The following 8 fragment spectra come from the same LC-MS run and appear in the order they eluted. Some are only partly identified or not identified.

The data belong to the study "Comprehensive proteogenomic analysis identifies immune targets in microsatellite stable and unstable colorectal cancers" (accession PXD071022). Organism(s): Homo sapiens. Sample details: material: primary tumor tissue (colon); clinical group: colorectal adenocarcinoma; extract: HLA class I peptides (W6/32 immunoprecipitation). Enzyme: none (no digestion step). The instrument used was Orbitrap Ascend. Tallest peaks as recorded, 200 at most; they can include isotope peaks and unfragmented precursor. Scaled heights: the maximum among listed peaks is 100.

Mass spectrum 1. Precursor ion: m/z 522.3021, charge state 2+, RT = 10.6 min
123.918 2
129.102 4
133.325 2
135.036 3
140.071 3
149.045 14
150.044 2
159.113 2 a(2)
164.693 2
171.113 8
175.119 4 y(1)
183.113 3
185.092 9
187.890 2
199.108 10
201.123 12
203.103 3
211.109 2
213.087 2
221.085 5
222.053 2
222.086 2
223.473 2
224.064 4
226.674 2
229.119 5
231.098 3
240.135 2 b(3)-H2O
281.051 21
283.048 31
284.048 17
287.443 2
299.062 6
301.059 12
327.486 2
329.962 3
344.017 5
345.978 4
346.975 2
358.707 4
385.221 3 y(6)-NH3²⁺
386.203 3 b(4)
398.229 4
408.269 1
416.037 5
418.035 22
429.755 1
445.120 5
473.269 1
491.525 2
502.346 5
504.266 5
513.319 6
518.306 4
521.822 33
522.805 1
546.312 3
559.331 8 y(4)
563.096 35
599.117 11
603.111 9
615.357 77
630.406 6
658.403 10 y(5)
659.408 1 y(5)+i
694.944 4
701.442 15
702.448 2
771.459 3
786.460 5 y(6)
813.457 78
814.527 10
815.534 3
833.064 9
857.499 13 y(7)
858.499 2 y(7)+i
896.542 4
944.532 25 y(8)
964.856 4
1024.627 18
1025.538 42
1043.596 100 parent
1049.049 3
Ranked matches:
1) VSAQVQKQR [90%]
Bond coverage: 6 of 8
Probably mixed in: EVIAQARKK (2+, m/z 521.82): b(2) 229.119 | y(4) 502.346 | y(5) 630.406 | y(6) 701.442 | y(7) 814.527

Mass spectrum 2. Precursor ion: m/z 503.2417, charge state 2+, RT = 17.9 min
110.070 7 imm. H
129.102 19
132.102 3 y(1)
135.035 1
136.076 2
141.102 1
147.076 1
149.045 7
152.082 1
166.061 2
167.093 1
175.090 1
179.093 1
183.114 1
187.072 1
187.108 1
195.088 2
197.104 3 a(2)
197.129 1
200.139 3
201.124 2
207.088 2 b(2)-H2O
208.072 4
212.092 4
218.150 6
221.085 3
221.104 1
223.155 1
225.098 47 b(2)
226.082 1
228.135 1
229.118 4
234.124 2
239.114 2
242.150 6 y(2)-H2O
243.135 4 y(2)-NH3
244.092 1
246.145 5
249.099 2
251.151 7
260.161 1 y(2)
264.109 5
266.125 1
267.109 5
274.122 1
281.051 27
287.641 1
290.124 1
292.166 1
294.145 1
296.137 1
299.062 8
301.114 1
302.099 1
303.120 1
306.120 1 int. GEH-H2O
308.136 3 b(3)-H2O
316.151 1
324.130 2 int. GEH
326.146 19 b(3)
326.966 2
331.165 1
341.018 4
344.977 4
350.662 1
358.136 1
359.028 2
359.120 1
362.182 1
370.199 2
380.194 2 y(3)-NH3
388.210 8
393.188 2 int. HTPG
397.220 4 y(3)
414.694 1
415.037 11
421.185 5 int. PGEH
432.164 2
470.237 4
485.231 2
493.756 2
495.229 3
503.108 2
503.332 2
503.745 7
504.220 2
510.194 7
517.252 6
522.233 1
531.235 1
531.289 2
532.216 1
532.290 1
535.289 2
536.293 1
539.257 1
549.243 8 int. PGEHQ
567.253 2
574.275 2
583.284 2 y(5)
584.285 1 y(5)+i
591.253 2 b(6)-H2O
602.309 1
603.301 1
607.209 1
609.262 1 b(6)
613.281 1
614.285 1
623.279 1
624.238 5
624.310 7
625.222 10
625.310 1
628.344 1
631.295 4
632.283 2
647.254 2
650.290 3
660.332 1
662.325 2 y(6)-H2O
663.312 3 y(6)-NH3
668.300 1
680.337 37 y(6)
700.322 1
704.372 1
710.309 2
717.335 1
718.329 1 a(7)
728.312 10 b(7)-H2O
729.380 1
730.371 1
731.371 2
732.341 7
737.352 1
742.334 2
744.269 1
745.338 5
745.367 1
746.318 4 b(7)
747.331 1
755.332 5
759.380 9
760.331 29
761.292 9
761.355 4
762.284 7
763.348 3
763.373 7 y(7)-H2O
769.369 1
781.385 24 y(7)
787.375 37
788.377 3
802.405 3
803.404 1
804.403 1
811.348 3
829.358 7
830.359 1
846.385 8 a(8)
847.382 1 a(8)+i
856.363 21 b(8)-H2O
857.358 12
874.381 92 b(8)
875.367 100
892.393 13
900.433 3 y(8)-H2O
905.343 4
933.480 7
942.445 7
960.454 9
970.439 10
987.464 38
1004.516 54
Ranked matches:
1) SHTPGEHQI [95%]
Bond coverage: 6 of 8
Probably mixed in: SPREPGYKA (2+, m/z 502.76): y(2) 218.150 | b(4) 470.237 | y(5) 535.289 | b(6) 624.310 | b(7) 787.375

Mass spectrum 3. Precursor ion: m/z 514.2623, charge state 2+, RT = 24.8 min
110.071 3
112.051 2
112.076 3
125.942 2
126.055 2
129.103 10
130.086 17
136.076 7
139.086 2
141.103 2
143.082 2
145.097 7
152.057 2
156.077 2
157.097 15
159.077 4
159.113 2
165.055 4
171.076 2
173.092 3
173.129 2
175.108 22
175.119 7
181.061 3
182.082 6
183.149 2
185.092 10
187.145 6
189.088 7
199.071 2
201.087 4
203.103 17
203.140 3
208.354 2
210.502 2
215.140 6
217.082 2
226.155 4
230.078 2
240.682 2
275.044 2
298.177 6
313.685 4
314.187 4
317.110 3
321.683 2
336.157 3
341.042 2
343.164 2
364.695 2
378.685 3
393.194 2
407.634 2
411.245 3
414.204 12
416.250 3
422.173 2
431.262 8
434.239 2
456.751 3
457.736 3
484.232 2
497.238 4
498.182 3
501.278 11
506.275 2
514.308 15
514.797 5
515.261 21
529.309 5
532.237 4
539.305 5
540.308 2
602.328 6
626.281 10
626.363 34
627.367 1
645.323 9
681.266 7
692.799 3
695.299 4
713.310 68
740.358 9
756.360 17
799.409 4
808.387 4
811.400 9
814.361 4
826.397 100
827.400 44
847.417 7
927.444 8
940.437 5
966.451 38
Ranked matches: none found

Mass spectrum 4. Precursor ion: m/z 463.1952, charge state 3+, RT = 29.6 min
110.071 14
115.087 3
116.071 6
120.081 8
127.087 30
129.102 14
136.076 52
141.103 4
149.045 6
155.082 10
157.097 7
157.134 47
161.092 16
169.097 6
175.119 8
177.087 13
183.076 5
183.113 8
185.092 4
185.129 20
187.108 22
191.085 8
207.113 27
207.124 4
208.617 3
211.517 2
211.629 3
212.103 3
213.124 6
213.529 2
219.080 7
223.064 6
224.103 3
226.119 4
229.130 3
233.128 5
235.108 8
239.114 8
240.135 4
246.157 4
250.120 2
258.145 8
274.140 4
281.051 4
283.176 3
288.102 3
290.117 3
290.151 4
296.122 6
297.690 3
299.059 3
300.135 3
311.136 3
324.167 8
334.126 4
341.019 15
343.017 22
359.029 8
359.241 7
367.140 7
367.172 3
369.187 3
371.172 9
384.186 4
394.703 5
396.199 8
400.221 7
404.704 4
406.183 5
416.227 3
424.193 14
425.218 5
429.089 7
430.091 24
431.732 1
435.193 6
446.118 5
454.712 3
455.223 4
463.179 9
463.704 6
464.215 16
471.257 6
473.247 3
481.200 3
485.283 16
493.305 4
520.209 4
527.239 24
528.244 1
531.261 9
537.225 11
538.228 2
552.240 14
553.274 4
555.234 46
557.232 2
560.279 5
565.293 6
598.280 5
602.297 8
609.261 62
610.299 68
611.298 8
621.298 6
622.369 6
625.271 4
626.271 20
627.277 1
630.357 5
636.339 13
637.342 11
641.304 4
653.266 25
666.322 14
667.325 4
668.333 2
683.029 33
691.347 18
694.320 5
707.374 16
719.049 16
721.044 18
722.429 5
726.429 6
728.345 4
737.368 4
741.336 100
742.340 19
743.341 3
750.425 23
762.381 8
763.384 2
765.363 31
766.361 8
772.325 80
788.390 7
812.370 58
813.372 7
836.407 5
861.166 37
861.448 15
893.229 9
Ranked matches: no peptide assigned

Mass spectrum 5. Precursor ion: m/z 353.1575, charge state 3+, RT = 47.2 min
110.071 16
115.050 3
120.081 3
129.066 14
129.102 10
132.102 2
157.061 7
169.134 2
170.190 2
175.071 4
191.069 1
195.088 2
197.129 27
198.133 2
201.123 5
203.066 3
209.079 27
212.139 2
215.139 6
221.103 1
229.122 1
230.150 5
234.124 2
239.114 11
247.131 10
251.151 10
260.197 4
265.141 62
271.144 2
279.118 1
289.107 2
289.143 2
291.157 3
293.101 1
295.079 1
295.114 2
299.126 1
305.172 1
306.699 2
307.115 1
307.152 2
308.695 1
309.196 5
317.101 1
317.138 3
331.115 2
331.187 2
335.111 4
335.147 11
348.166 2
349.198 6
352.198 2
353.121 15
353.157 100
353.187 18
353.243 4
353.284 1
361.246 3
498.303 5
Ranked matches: no peptide assigned

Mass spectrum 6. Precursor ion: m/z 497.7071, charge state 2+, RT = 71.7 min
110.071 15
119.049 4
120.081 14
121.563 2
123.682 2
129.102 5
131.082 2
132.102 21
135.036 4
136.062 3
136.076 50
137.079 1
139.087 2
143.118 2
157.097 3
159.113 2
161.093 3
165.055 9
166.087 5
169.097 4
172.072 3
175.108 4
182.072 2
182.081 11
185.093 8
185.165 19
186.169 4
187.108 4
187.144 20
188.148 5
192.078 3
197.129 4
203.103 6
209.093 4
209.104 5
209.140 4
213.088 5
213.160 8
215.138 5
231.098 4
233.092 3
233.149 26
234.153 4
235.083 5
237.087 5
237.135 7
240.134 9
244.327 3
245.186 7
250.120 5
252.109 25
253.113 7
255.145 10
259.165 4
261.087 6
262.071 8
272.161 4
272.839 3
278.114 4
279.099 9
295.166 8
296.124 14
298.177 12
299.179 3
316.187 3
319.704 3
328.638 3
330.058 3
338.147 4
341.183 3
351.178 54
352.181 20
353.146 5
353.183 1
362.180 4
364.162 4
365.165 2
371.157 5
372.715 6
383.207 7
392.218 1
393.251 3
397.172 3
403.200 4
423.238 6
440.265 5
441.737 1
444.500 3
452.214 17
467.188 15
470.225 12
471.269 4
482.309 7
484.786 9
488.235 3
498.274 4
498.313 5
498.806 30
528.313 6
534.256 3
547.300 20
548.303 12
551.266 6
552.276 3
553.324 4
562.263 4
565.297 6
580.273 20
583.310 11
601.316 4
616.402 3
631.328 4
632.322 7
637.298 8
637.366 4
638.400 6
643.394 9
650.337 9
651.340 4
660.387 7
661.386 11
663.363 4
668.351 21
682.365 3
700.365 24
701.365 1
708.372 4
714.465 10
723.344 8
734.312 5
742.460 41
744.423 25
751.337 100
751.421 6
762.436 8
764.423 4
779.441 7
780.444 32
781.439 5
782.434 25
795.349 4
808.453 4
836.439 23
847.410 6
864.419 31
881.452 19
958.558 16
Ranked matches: no peptide assigned
Several fragments fit a peptide of similar m/z: AHEEIGNIL (2+, m/z 498.26): y(1) 132.102 | b(2) 209.104 | y(2) 245.186 | b(3) 338.147 | b(4) 467.188 | b(5) 580.273 | b(6) 637.298 | b(7) 751.337 | b(8) 864.419

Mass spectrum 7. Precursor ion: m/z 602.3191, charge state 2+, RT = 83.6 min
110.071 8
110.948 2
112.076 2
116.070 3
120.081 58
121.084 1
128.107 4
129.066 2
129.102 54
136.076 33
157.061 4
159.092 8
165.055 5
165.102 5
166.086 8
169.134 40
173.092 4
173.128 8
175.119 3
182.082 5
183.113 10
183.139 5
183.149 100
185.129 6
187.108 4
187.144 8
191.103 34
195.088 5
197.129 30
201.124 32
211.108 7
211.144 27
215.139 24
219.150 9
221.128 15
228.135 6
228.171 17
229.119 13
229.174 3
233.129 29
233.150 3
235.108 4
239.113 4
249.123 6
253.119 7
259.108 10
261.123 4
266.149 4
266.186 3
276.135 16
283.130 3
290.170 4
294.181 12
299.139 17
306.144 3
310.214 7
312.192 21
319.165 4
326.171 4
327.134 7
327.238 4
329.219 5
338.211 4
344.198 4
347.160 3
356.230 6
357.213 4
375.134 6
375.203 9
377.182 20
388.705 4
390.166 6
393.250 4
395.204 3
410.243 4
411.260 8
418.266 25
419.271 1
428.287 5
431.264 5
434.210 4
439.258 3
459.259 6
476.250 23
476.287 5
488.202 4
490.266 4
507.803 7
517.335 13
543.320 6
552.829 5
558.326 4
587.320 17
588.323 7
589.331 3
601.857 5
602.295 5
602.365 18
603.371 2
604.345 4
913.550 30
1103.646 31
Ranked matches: none found
Several fragments fit a peptide of similar m/z: VPITFQVKVTA (2+, m/z 601.86): y(2) 191.103 | b(2) 197.129 | y(3) 290.170 | b(3) 310.214 | b(4) 411.260 | y(4) 418.266 | y(5) 517.335 | b(5) 558.326 | b(8) 913.550 | y(10) 1103.646

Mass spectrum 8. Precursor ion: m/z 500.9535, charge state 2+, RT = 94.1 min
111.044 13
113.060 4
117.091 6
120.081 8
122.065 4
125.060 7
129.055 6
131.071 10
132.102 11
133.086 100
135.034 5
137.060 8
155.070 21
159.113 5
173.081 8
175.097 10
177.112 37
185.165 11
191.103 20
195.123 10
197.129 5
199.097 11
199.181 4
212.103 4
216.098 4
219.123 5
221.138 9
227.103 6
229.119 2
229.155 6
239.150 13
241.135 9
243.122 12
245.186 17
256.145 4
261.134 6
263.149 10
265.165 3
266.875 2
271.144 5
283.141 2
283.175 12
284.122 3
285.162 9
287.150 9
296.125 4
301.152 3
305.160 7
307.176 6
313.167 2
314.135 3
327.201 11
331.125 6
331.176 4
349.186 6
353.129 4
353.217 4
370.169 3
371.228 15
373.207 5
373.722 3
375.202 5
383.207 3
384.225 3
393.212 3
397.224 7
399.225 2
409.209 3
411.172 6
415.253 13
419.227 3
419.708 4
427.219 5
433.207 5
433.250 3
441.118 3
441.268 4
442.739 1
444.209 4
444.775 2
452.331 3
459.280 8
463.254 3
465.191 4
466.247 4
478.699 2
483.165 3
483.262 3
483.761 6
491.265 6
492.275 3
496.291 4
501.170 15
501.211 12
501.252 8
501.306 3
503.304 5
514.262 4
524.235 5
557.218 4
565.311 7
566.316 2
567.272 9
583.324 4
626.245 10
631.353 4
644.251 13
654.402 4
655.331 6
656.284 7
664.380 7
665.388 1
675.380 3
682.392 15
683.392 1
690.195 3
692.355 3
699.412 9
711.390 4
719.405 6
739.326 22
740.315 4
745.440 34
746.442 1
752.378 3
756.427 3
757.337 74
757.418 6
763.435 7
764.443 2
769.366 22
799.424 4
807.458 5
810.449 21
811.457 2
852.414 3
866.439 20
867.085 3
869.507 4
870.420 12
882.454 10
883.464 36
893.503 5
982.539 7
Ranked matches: unassigned